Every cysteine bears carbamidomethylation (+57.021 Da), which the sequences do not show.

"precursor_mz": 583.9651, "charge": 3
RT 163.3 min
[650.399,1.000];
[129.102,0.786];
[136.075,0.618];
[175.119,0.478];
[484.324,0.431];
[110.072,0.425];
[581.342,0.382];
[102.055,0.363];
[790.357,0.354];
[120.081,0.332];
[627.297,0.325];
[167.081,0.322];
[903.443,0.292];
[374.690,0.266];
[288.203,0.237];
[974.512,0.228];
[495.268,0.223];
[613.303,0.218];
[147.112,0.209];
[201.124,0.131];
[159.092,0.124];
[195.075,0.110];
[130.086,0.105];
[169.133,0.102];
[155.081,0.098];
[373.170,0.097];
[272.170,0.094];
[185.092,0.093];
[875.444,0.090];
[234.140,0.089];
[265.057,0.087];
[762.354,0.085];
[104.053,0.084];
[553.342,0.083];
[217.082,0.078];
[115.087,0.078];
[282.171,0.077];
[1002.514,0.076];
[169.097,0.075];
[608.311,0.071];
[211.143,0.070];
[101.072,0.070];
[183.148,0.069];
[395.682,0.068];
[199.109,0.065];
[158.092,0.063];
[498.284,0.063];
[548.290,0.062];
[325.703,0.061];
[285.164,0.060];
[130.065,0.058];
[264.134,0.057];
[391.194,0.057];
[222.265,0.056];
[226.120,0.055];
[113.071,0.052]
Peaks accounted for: y1 +R 175.12, y2 +L 288.20, y4 +PV 484.32, y6(2+) +PS[Phospho] 374.69, b5 627.30, b6 +Y 790.36, b6(2+) 395.68, b7 +L 903.44, b8 +V 1002.51, y1-17 158.09, y5-98 553.34, y6-98 650.40, y6-98(2+) 325.70, a8 974.51, precursor(2+) 875.44, PS[Phospho] internal 265.06, imm(Q) 101.07, imm(Y) 136.08
Proposed sequence: NRNQNYLVPS[Phospho]PVLR
Posterior probability: 99%
Other contenders: none close
Mods: phosphorylation on S10
Calculated monoisotopic mass: 1748.8723 Da
Explained intensity: 46%
Cleavages seen: 7 of 13
From protein: Zinc finger protein 639 (ZNF639, Q9UID6)
Location: 79-92

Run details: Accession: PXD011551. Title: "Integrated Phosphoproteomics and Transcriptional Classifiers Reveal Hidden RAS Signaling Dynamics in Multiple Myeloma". Sample organism: Homo sapiens. Experimental condition: health: multiple myeloma; strain: AMO-1; extract: phosphopeptide enrichment (Fe3+-IMAC). The digestion used trypsin. Measured on Q Exactive Plus (HCD).